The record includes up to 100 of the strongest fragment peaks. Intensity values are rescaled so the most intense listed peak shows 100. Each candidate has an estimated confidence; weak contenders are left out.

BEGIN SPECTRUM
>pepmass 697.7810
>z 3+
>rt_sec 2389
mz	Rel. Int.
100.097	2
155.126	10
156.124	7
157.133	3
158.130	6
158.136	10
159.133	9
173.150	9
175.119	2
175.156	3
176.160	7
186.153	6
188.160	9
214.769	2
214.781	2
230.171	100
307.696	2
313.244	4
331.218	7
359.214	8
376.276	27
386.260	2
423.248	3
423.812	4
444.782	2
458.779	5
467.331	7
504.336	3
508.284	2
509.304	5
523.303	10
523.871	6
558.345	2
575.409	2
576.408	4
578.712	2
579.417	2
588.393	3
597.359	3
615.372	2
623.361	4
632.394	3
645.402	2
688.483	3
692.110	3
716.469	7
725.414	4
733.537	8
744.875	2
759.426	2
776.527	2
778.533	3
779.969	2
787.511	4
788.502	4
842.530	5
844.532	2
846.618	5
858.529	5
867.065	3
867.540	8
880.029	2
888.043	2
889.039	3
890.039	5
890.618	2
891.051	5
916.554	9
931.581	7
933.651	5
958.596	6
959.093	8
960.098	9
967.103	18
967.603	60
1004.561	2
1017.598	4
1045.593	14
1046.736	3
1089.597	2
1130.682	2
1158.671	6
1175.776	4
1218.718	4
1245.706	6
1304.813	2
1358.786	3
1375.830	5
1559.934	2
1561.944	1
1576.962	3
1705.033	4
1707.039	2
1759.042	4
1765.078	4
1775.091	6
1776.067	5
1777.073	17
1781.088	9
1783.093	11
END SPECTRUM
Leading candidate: (tmt)-EK(tmt)AEELSLK(tmt)K(tmt), probability 0.99
Modifications: a TMT 6/10/11-plex tag on the N-terminus, a TMT 6/10/11-plex tag on K2, a TMT 6/10/11-plex tag on K9 and a TMT 6/10/11-plex tag on K10
Chemical formula: C83[13C]16H171N17[15N]4O26
Mass error: +4.3 ppm
Backbone bonds with an ion: 9 of 9
Protein match: Myomesin-1 (Myom1, Q62234)
Organism: Mus musculus
Order taken from the database: none
Assignments: cleaved tag = 230.17; a1 = 331.22; b1 = 359.21; y1 = 376.28; y3++ = 423.81; b4++ = 458.78; y4++ = 467.33; b5++ = 523.30; y5++ = 523.87; int(K(tmt)AE) = 558.35; y6++ = 588.39; b7++ = 623.36; a2 = 688.48; prec-NH3+++ = 692.11; b2 = 716.47; y2 = 733.54; b3 = 787.51; y3 = 846.62; b9++ = 858.53; y9++ = 867.07; b4 = 916.55; y4 = 933.65; a5 = 1017.60; b5 = 1045.59; y5 = 1046.74; a6 = 1130.68; b6 = 1158.67; y6 = 1175.78; b7 = 1245.71; y7 = 1304.81; b8 = 1358.79

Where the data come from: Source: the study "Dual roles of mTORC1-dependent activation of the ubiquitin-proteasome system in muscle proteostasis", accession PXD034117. The sample derives from Mus musculus. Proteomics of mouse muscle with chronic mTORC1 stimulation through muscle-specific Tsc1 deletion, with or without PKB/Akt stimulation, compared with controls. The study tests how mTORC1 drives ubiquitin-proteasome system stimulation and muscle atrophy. The sample: material: skeletal muscle. Enzyme used for proteolysis: trypsin. Data acquired on Q Exactive HF.